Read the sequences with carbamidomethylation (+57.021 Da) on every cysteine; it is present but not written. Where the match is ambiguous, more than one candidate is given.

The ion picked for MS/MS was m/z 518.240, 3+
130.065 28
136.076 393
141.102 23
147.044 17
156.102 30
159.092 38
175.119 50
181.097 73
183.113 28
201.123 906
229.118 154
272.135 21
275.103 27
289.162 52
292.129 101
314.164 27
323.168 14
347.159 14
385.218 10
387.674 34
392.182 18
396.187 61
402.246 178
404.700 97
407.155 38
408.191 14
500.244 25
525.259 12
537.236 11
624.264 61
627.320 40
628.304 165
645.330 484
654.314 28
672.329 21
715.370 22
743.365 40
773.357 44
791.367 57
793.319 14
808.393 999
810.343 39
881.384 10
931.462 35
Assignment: MRPWTAWSECTK (fairly high)
Elemental formula: C68H101N19O19S2
Theoretical neutral mass: 1551.6963 Da
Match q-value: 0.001
Residues whose order the peaks leave open: M1-T5, C10-K12
Peaks accounted for:
y3 408.191
y4 537.236
y5 624.264
y6 810.343
y7 881.384
b5 672.329
b6 743.365
y6-NH3 793.319
b5-H2O 654.314
a6 715.370
Imm-W 159.092

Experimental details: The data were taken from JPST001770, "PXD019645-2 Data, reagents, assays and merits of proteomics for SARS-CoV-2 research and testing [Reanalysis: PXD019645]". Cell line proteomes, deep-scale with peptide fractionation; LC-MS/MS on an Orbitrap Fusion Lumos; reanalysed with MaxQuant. The proteins had been digested by trypsin. MS/MS acquired on Orbitrap Fusion Lumos.